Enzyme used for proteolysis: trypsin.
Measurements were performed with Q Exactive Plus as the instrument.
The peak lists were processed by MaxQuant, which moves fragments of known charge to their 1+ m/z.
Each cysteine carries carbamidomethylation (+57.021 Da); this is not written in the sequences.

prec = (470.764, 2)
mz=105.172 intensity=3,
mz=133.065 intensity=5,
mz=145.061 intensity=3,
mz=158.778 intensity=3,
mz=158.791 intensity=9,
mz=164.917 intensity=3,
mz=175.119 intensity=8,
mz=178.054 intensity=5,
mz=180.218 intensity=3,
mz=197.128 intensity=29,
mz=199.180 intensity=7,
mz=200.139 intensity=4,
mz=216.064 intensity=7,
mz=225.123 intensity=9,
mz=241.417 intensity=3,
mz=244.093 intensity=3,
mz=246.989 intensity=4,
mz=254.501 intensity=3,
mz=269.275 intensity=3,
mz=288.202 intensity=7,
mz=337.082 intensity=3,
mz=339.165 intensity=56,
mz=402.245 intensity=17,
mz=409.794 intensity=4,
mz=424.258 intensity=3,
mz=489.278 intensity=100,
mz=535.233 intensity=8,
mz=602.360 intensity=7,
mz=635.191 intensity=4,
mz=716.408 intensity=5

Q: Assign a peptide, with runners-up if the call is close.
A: {"[Gln->pyro-Glu]-QINLSNIR": "99%"}

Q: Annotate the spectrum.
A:
mz,ion
175.12,y1
288.20,y2
402.25,y3
489.28,y4
602.36,y5
716.41,y6
225.12,b2
339.17,b3
197.13,a2

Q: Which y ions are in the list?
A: y1, y2, y3, y4, y5 and y6.

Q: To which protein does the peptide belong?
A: Staphylococcal nuclease domain-containing protein 1 (SND1, Q7KZF4), residues 48 to 55.